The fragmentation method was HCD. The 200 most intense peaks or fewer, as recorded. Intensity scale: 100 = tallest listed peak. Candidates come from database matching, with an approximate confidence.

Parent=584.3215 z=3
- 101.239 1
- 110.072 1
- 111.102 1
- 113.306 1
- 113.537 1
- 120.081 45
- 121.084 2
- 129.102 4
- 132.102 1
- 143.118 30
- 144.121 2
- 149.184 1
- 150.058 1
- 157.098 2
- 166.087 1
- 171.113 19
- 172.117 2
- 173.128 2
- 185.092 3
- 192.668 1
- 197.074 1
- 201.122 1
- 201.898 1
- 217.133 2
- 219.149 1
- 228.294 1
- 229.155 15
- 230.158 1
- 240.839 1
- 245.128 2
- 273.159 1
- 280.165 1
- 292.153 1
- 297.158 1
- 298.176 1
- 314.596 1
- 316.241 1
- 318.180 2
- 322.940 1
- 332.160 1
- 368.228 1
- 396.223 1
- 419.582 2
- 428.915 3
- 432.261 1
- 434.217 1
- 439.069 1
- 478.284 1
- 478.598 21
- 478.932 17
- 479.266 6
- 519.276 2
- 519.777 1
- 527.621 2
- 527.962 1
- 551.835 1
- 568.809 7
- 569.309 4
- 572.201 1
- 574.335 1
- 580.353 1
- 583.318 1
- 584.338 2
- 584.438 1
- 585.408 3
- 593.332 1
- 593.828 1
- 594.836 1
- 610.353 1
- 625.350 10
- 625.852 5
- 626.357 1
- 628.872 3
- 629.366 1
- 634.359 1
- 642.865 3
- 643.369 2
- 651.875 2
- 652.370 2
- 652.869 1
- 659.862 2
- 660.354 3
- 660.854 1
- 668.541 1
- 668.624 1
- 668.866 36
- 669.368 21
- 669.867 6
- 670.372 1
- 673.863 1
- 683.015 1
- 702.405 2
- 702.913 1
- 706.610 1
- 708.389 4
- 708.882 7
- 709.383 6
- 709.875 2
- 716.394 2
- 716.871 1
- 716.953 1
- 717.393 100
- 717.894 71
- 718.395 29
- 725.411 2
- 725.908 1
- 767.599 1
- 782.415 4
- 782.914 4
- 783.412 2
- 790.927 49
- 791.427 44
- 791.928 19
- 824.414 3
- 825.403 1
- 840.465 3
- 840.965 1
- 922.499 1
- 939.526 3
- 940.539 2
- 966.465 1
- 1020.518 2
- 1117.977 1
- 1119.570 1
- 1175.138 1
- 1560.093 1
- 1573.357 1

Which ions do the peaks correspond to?
150.058 = y_1 | 824.414 = y_7 | 519.276 = y_9++ | 568.809 = y_10++ | 625.350 = y_11++ | 668.866 = y_12++ | 717.393 = y_13++ | 478.598 = y_13+++ | 790.927 = y_14++ | 527.621 = y_14+++ | 840.465 = y_15++ | 171.113 = b_2 | 318.180 = b_3 | 1020.518 = y_9-NH3 | 659.862 = y_12-H2O++ | 660.354 = y_12-NH3++ | 708.389 = y_13-H2O++ | 708.882 = y_13-NH3++ | 782.415 = y_14-NH3++ | 143.118 = a_2 | 129.102 = internal VG-CO | 157.098 = internal VG | 173.128 = internal SI-CO | 185.092 = internal PS | 201.122 = internal SI | 217.133 = internal FP-CO | 245.128 = internal FP | 280.165 = internal PSI-H2O | 298.176 = internal PSI | 332.160 = internal FPS | 110.072 = imm H | 120.081 = imm F | 121.084 = imm F iso1 | 144.121 = a_2 iso1 | 172.117 = b_2 iso1 | 478.932 = y_13+++ iso1 | 479.266 = y_13+++ iso2 | 519.777 = y_9++ iso1 | 569.309 = y_10++ iso1 | 625.852 = y_11++ iso1 | 626.357 = y_11++ iso2 | 660.854 = y_12-NH3++ iso1 | 669.368 = y_12++ iso1 | 669.867 = y_12++ iso2 | 670.372 = y_12++ iso3 | 709.383 = y_13-NH3++ iso1 | 717.894 = y_13++ iso1 | 718.395 = y_13++ iso2 | 782.914 = y_14-NH3++ iso1 | 783.412 = y_14-NH3++ iso2 | 791.427 = y_14++ iso1 | 791.928 = y_14++ iso2 | 840.965 = y_15++ iso1

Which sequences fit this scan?
AVFPSIVGRPRHQGVM
Chance of being right: 99%
Lower-ranked matches: none found